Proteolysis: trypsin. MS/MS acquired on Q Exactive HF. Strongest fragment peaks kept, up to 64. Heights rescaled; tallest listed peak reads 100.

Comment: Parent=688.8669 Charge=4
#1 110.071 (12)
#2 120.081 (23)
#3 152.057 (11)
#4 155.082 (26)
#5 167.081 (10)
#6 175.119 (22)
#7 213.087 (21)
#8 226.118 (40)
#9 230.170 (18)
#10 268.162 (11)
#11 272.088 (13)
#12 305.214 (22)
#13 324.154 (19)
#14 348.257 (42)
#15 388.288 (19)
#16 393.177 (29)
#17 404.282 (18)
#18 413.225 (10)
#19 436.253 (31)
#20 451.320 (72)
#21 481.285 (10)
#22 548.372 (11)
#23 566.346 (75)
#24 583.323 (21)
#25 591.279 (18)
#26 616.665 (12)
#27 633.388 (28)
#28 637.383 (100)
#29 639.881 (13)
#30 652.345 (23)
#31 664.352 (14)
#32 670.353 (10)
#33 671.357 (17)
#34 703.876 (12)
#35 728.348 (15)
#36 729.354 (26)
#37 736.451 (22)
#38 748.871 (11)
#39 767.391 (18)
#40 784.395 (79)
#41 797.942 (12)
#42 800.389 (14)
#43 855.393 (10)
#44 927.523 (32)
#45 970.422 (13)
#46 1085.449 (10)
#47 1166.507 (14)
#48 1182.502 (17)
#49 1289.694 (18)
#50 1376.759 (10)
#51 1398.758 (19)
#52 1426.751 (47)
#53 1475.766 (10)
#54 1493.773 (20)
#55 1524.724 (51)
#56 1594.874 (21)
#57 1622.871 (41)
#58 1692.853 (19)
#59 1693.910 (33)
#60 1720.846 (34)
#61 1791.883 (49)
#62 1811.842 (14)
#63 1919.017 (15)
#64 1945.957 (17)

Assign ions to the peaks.
| m/z | ion |
|---|---|
| 451.320 | y1 |
| 566.346 | y2 |
| 637.383 | y3 |
| 736.451 | y4 |
| 481.285 | y7 2+ |
| 404.282 | b1 |
| 633.388 | b3 |
| 1524.724 | b10 |
| 1720.846 | b12 |
| 1791.883 | b13 |
| 1945.957 | b15 |
| 927.523 | b6-H3PO4 |
| 1289.694 | b9-H3PO4 |
| 1426.751 | b10-H3PO4 |
| 1622.871 | b12-H3PO4 |
| 1693.910 | b13-H3PO4 |
| 1919.017 | b16-H3PO4 |
| 1692.853 | a12 |
| 155.082 | internal PG |
| 226.118 | internal PQ |
| 110.071 | immonium H |
| 305.214 | whole tag |

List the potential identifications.
[TMTpro]-VQTPQS[Phospho]PHQHPVAPGAVADK[TMTpro] (95%)

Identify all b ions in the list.
b1, b3, b10, b12, b13 and b15.

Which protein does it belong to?
IQ motif and SEC7 domain-containing protein 3 (Iqsec3, Q76M68), residues 126 to 145.